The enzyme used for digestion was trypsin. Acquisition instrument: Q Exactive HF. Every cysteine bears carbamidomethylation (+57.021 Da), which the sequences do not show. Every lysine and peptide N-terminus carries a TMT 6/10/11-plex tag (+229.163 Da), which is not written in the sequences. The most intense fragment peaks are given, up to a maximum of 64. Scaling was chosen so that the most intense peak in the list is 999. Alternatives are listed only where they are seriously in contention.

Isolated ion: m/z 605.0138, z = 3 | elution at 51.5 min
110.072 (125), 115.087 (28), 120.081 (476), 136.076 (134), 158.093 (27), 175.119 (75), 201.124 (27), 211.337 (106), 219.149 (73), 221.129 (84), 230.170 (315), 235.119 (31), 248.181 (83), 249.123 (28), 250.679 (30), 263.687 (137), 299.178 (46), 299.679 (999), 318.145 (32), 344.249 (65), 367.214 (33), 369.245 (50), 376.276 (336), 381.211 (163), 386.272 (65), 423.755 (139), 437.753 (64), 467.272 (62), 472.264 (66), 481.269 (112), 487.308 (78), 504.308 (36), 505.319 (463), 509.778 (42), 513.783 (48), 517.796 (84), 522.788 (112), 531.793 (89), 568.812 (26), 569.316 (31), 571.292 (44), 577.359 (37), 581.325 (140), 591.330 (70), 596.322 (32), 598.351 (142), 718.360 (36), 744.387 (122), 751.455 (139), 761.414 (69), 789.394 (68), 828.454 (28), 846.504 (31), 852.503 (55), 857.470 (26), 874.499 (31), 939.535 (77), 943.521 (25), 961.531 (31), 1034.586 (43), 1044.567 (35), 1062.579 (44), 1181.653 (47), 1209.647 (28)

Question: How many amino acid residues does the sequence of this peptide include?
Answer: It has 11 residues.

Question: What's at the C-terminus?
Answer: Residue: lysine (K).

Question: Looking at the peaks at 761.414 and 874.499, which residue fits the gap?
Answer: Spacing 113.085 -> leucine or isoleucine (L/I), residue mass 113.084.

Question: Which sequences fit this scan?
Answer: RPDYISTFVEK
Assignment confidence: 0.99
Other possibilities: none close

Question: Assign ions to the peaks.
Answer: 299.68 = b3++, 120.08 = F immonium, 505.32 = y2, 376.28 = y1, 230.17 = intact tag, 381.21 = b4++, 598.35 = b3, 581.33 = b3-NH3, 751.46 = y4, 136.08 = Y immonium, 744.39 = b4-NH3, 481.27 = b6++, 522.79 = b7-H2O++, 531.79 = b7++, 221.13 = internal TF-CO, 487.31 = y2-H2O, 939.54 = y6, 761.41 = b4, 472.26 = b6-H2O++, 386.27 = b1, 437.75 = b5++, 852.50 = y5, 1181.65 = a8, 1062.58 = b7, 1034.59 = a7, 1044.57 = b7-H2O, 596.32 = b8-H2O++, 874.50 = b5, 846.50 = a5, 961.53 = b6, 249.12 = internal TF, 1209.65 = b8, 201.12 = internal IS, 857.47 = b5-NH3, 943.52 = b6-H2O

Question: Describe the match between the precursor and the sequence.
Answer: Error +0.5 ppm vs. calculated m/z 605.0135.

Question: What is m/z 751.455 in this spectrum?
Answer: Ion: y4. m/z: 751.455. Corresponds to the last 4 residues (FVEK), charge 1+.